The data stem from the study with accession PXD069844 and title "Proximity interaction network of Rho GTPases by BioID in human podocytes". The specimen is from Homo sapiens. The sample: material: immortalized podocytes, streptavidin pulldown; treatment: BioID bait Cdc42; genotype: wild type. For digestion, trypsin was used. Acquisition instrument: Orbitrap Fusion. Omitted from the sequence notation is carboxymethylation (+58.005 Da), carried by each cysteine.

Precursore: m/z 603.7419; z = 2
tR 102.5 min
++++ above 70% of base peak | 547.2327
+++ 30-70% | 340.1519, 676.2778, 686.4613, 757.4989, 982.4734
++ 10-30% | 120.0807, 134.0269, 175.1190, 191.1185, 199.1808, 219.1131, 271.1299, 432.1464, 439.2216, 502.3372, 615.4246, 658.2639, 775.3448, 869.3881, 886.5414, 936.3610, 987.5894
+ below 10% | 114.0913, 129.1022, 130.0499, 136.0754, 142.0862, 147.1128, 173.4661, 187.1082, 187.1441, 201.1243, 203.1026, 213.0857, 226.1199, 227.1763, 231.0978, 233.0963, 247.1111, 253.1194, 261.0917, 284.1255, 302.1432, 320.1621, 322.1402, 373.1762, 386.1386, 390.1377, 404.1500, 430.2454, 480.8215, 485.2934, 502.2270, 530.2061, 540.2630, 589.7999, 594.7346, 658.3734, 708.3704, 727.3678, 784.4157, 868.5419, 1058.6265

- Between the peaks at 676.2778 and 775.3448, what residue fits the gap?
  The two peaks differ by 99.0670; this matches valine (V), residue mass 99.0684.

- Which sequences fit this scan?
  (fo)-LECVEPNCR, 0.85 / something unlisted, 0.15

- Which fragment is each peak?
  - y4, 547.2327
- y5, 676.2778
- y6, 775.3448
- b2, 271.1299
- y7, 936.3610
- y1, 175.1190
- b3, 432.1464
- y5-H2O, 658.2639
- y4-NH3, 530.2061
- b2-H2O, 253.1194
- a3, 404.1500
- precursor-H2O++, 594.7346
- a1, 114.0913
- b1, 142.0862
- internal ECV, 390.1377

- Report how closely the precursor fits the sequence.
  m/z calculated: 603.7419. Resulting error: 0.0 ppm.

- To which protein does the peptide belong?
  Large ribosomal subunit protein eL42 (RPL36A, P83881), residues 70 to 78; the same sequence is also encoded elsewhere (other genes: 1).

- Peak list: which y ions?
  y1, y4, y5, y6 and y7.

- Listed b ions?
  b1, b2 and b3.